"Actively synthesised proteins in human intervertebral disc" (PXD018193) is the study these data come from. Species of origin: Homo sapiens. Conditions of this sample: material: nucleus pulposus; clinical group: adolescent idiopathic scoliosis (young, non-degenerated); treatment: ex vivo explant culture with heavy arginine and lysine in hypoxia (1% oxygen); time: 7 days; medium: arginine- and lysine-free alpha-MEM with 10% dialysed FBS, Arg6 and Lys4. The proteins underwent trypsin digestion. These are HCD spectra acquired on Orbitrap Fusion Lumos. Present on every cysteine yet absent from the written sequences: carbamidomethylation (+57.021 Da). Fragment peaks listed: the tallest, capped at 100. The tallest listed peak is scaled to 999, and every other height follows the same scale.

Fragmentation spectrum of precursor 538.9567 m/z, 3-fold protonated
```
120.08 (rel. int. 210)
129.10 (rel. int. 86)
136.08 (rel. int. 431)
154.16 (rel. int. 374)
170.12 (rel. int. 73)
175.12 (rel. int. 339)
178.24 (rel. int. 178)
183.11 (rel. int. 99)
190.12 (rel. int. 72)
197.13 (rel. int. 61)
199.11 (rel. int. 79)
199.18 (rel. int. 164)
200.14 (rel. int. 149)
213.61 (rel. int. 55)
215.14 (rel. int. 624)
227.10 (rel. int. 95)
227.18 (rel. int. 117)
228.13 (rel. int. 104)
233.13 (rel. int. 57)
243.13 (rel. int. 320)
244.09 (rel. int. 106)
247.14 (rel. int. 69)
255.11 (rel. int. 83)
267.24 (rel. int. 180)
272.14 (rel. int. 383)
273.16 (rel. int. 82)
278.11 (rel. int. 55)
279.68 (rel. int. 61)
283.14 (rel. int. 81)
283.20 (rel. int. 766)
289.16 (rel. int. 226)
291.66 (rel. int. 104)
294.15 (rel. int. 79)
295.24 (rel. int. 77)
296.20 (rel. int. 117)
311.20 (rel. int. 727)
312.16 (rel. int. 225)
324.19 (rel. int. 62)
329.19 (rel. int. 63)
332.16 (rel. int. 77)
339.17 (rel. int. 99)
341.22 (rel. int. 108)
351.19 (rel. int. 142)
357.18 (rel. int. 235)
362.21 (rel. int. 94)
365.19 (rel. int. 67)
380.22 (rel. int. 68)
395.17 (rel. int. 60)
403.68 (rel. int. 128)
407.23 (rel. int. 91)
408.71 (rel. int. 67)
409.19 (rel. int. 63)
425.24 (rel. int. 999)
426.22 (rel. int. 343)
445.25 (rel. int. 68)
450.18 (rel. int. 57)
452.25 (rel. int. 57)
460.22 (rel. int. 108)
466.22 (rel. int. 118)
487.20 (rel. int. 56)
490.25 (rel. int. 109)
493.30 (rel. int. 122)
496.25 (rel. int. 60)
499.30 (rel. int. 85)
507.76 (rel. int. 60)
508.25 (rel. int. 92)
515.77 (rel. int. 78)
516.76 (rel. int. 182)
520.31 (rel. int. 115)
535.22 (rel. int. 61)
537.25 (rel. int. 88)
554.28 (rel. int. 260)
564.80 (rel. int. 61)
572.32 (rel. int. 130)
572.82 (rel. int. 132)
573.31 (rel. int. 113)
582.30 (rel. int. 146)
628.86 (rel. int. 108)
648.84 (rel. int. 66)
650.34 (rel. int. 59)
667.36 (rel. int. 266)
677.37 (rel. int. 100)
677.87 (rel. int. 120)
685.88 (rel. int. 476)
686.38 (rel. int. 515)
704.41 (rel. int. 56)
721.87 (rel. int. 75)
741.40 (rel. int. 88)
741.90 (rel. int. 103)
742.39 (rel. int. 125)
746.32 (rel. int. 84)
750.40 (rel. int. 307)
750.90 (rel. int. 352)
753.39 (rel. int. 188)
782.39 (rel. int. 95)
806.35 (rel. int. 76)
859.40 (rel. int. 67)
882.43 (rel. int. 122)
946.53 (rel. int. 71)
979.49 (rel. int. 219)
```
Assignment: LENLLLLDLQHNR plus an aluminium ion in place of three protons (+23.958 Da), site not determined [0.90]
Protein: Prolargin (PRELP, P51888) | Protein positions: 194-206 | Measured neutral mass: 1613.848 Da
Fragment assignments: a2 = 215.14, y2-NH3 = 272.14, y1 = 175.12, b2 = 243.13, y5 = 667.36, y4 = 554.28, b3 = 357.18, y2 = 289.16, y8^2+ = 516.76, y6^2+ = 403.68, y11-H2O^2+ = 677.87, y9^2+ = 573.31, internal NLL = 341.22, y7^2+ = 460.22, b3-H2O = 339.17, y8-NH3^2+ = 508.25, y4-NH3 = 537.25, y6 = 806.35, y3-NH3 = 409.19, y9-NH3^2+ = 564.80, y8-H2O^2+ = 507.76, y6-NH3^2+ = 395.17, y5-NH3 = 650.34, b4-H2O = 452.25, y3^2+ = 213.61